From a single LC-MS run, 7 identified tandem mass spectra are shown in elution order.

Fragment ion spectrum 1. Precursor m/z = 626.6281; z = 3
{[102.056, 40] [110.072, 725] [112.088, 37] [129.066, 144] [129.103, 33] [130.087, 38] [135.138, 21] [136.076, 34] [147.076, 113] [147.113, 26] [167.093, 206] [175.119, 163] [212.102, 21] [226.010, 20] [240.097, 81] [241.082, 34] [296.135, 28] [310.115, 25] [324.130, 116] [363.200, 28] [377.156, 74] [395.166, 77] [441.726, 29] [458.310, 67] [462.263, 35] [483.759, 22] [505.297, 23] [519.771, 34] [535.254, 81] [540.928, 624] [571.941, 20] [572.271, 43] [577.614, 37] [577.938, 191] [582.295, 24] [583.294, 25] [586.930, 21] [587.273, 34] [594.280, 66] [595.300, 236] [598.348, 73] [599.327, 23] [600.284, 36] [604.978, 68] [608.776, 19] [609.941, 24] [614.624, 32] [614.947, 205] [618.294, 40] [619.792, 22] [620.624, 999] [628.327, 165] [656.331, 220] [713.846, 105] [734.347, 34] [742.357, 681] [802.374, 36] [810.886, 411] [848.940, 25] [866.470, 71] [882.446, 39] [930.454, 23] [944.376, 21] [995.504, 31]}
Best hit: EQHGDLC[Carbamidomethyl]RPGEHVTSR (high, 99%)
Precursor mass error: +1.4 ppm; Backbone bonds with an ion: 10 of 15; Order not fixed by the main ion series: E1-Q2, L6-C7, P9-E11, T14-S15
Identified fragments: 175.119 -> y_1, 363.200 -> y_3, 462.263 -> y_4, 599.327 -> y_5, 882.446 -> y_8, 441.726 -> y_8^2, 519.771 -> y_9^2, 656.331 -> y_11^2, 713.846 -> y_12^2, 742.357 -> y_13^2, 810.886 -> y_14^2, 540.928 -> y_14^3, 395.166 -> b_3, 582.295 -> y_5-17, 802.374 -> y_14-17^2, 240.097 -> b_2-18, 241.082 -> b_2-17, 377.156 -> b_3-18, 102.056 -> a_1, 620.624 -> precursor-18^3, 310.115 -> int(HGD), 324.130 -> int(GEH), 110.072 -> immonium H, 112.088 -> immonium R-17

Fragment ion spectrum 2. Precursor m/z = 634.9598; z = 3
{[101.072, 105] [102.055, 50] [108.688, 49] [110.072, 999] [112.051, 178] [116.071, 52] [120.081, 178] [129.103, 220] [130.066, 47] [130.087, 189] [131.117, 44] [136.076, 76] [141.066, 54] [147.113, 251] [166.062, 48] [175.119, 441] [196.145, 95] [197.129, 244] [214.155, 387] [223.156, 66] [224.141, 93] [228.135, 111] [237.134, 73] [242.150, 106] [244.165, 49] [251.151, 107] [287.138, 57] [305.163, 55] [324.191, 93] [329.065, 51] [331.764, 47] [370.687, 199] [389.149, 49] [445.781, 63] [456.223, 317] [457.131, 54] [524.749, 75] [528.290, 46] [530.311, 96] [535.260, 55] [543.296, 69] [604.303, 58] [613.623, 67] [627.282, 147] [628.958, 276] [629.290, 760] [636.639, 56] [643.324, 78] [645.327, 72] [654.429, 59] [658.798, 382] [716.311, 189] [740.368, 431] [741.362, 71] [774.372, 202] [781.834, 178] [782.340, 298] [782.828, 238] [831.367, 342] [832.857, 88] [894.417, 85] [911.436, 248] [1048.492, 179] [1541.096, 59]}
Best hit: QLVMN[Deamidated]HMHHEDQQVR (high, 99%)
Precursor mass error: -2.6 ppm; Backbone bonds with an ion: 10 of 14; Order not fixed by the main ion series: Q1-L2, H6-M7, Q12-V14
Identified fragments: 175.119 -> y_1, 530.311 -> y_4, 645.327 -> y_5, 774.372 -> y_6, 911.436 -> y_7, 456.223 -> y_7^2, 1048.492 -> y_8, 524.749 -> y_8^2, 658.798 -> y_10^2, 716.311 -> y_11^2, 781.834 -> y_12^2, 831.367 -> y_13^2, 242.150 -> b_2, 894.417 -> y_7-17, 224.141 -> b_2-18, 324.191 -> b_3-17, 101.072 -> a_1, 214.155 -> a_2, 628.958 -> precursor-18^3, 629.290 -> precursor-17^3, 228.135 -> int(QV), 102.055 -> immonium E, 110.072 -> immonium H, 782.340 -> y_12^2 iso1

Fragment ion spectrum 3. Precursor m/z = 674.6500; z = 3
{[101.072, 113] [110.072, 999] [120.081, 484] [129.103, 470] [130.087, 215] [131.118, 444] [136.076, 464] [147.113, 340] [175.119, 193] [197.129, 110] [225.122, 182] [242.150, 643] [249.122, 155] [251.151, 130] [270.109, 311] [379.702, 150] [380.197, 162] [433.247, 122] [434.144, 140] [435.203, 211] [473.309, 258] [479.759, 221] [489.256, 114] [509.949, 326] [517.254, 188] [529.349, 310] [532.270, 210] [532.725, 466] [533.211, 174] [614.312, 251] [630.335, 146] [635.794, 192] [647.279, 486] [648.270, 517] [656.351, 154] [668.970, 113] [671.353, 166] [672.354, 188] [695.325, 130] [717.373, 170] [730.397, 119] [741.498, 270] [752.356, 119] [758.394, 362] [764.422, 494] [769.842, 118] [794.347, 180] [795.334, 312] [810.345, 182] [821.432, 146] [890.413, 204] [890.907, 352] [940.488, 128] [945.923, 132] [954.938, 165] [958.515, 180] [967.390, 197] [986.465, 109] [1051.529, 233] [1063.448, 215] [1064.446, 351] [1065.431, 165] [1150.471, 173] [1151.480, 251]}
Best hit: IQLEHHISPGDFPDC[Carbamidomethyl]Q[Deamidated]K (high, 99%)
Precursor mass error: -1.5 ppm; Backbone bonds with an ion: 10 of 16; Order not fixed by the main ion series: L3-E4, G10-D11, P13-Q16
Identified fragments: 147.113 -> y_1, 648.270 -> y_5, 795.334 -> y_6, 967.390 -> y_8, 1064.446 -> y_9, 532.725 -> y_9^2, 1151.480 -> y_10, 769.842 -> y_13^2, 890.907 -> y_15^2, 954.938 -> y_16^2, 242.150 -> b_2, 758.394 -> b_6, 379.702 -> b_6^2, 958.515 -> b_8, 479.759 -> b_8^2, 614.312 -> b_11^2, 129.103 -> y_1-18, 130.087 -> y_1-17, 533.211 -> y_4-18, 945.923 -> y_16-18^2, 225.122 -> b_2-17, 940.488 -> b_8-18, 668.970 -> precursor-17^3, 251.151 -> int(HI), 270.109 -> int(PGD), 380.197 -> int(LEH), 517.254 -> int(LEHH), 101.072 -> immonium Q, 110.072 -> immonium H, 120.081 -> immonium F

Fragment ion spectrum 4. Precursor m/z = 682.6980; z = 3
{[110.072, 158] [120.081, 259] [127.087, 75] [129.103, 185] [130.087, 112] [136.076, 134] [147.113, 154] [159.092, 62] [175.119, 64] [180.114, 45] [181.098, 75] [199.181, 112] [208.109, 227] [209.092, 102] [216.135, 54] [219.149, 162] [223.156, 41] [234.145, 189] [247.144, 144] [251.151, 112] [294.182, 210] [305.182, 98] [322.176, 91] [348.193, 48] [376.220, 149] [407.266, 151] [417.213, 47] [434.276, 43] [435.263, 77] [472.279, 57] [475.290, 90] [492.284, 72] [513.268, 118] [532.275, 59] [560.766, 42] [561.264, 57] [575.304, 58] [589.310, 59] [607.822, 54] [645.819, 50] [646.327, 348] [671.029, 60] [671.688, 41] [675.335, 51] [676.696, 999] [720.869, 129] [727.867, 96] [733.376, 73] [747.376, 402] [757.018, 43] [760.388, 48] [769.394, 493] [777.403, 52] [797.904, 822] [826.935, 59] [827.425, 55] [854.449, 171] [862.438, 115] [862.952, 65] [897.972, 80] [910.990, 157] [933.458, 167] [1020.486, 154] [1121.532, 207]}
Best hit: QPLLGPPESMREHVVAASK (high, 99%)
Precursor mass error: -0.3 ppm; Backbone bonds with an ion: 11 of 18; Order not fixed by the main ion series: Q1-P2, P7-E8, S9-V14
Identified fragments: 147.113 -> y_1, 234.145 -> y_2, 305.182 -> y_3, 376.220 -> y_4, 475.290 -> y_5, 607.822 -> y_11^2, 720.869 -> y_13^2, 769.394 -> y_14^2, 797.904 -> y_15^2, 854.449 -> y_16^2, 910.990 -> y_17^2, 129.103 -> y_1-18, 130.087 -> y_1-17, 216.135 -> y_2-18, 760.388 -> y_14-18^2, 208.109 -> b_2-18, 209.092 -> b_2-17, 322.176 -> b_3-17, 434.276 -> b_4-18, 435.263 -> b_4-17, 492.284 -> b_5-17, 727.867 -> b_13-18^2, 777.403 -> b_14-18^2, 826.935 -> b_15-18^2, 827.425 -> b_15-17^2, 862.952 -> b_16-17^2, 897.972 -> b_17-18^2, 676.696 -> precursor-18^3, 110.072 -> immonium H

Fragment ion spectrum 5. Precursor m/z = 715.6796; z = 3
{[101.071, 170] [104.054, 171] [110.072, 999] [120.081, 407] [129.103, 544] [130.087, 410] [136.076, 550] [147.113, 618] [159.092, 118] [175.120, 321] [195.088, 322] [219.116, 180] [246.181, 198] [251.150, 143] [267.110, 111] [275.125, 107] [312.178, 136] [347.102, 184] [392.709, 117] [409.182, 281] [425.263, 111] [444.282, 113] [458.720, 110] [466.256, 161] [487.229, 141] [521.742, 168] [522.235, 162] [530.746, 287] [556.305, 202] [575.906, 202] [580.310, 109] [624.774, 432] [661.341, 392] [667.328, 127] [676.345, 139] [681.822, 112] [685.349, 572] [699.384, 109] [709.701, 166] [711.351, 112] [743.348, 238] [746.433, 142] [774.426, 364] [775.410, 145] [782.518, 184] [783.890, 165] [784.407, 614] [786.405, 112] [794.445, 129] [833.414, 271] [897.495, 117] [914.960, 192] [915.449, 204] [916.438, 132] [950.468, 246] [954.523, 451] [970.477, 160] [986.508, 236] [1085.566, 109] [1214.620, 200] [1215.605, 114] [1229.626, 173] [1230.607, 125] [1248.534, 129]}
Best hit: GHLDHEQVGSMGLVEMLHR (high, 99%)
Precursor mass error: -4.0 ppm; Backbone bonds with an ion: 13 of 18; Order not fixed by the main ion series: G1-H2, L3-Q7
Identified fragments: 175.120 -> y_1, 312.178 -> y_2, 425.263 -> y_3, 556.305 -> y_4, 685.349 -> y_5, 784.407 -> y_6, 392.709 -> y_6^2, 897.495 -> y_7, 954.523 -> y_8, 1085.566 -> y_9, 1229.626 -> y_11, 195.088 -> b_2, 409.182 -> b_7^2, 916.438 -> b_8, 458.720 -> b_8^2, 487.229 -> b_9^2, 530.746 -> b_10^2, 1248.534 -> b_12, 624.774 -> b_12^2, 667.328 -> y_5-18, 521.742 -> b_10-18^2, 522.235 -> b_10-17^2, 251.150 -> int(HL), 267.110 -> int(HE), 101.071 -> immonium Q, 104.054 -> immonium M, 110.072 -> immonium H

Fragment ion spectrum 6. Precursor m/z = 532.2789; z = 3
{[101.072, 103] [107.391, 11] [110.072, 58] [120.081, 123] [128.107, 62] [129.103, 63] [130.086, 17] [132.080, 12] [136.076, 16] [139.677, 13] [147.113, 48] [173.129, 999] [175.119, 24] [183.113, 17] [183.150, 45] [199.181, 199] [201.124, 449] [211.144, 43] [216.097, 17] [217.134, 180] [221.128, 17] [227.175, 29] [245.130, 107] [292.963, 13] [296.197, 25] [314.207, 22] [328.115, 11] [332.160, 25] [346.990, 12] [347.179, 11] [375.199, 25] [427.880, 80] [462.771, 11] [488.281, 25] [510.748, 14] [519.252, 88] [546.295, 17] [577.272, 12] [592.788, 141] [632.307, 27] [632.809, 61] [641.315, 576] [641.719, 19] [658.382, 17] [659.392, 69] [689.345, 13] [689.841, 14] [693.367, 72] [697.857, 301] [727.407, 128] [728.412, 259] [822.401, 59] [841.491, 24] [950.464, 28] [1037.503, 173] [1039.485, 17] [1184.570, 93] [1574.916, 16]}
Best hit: TVLPFSQEFQRDK (high, 99%)
Precursor mass error: -0.1 ppm; Backbone bonds with an ion: 8 of 12; Order not fixed by the main ion series: T1-V2, Q7-E8, Q10-D12
Identified fragments: 147.113 -> y_1, 546.295 -> y_4, 693.367 -> y_5, 950.464 -> y_7, 1037.503 -> y_8, 519.252 -> y_8^2, 1184.570 -> y_9, 592.788 -> y_9^2, 641.315 -> y_10^2, 427.880 -> y_10^3, 697.857 -> y_11^2, 201.124 -> b_2, 314.207 -> b_3, 129.103 -> y_1-18, 130.086 -> y_1-17, 632.307 -> y_10-18^2, 632.809 -> y_10-17^2, 689.345 -> y_11-17^2, 183.113 -> b_2-18, 296.197 -> b_3-18, 173.129 -> a_2, 183.150 -> int(LP-28), 211.144 -> int(LP), 216.097 -> int(SQ), 217.134 -> int(PF-28), 245.130 -> int(PF), 332.160 -> int(PFS), 101.072 -> immonium Q, 120.081 -> immonium F, 689.841 -> y_11-17^2 iso1

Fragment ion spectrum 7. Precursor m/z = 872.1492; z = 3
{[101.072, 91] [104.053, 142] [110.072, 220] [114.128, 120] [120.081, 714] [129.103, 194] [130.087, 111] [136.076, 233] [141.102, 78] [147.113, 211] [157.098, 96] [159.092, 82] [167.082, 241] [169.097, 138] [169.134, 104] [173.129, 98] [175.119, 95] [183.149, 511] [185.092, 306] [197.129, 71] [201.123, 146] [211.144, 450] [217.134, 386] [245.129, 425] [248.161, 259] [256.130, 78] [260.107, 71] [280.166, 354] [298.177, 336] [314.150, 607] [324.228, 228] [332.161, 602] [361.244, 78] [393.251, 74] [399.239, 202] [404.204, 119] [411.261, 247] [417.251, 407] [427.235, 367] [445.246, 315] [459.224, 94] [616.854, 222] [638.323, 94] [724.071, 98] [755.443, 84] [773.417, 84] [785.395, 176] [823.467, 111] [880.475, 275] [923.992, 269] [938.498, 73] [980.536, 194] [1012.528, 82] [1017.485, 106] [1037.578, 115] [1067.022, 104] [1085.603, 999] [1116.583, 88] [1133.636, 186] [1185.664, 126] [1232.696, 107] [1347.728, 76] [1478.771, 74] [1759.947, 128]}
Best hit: FPSLPILSPALMDVPYRLNEITK (high, 99%)
Precursor mass error: +0.7 ppm; Backbone bonds with an ion: 13 of 22; Order not fixed by the main ion series: F1-P2, P5-I6, P9-L11, P15-E20
Identified fragments: 147.113 -> y_1, 248.161 -> y_2, 361.244 -> y_3, 1133.636 -> y_9, 1232.696 -> y_10, 616.854 -> y_10^2, 1347.728 -> y_11, 1478.771 -> y_12, 1759.947 -> y_15, 880.475 -> y_15^2, 923.992 -> y_16^2, 980.536 -> y_17^2, 1085.603 -> y_19^2, 1185.664 -> y_21^2, 245.129 -> b_2, 332.161 -> b_3, 445.246 -> b_4, 129.103 -> y_1-18, 130.087 -> y_1-17, 314.150 -> b_3-18, 427.235 -> b_4-18, 217.134 -> a_2, 417.251 -> a_4, 141.102 -> int(PA-28), 157.098 -> int(PS-28), 167.082 -> int(PS-18), 169.097 -> int(PA), 169.134 -> int(VP-28), 173.129 -> int(SL-28), 183.149 -> int(LP-28), 185.092 -> int(PS), 197.129 -> int(VP), 201.123 -> int(SL), 211.144 -> int(LP), 256.130 -> int(SPA), 280.166 -> int(PSL-18), 298.177 -> int(PSL), 324.228 -> int(LPI), 411.261 -> int(SLPI), 104.053 -> immonium M, 120.081 -> immonium F, 136.076 -> immonium Y

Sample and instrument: Taxonomy: Homo sapiens. Experimental condition: material: cells; extract: HLA class I bound peptides (immunoprecipitation); fraction: SCX fraction 3. Fragmentation type: HCD.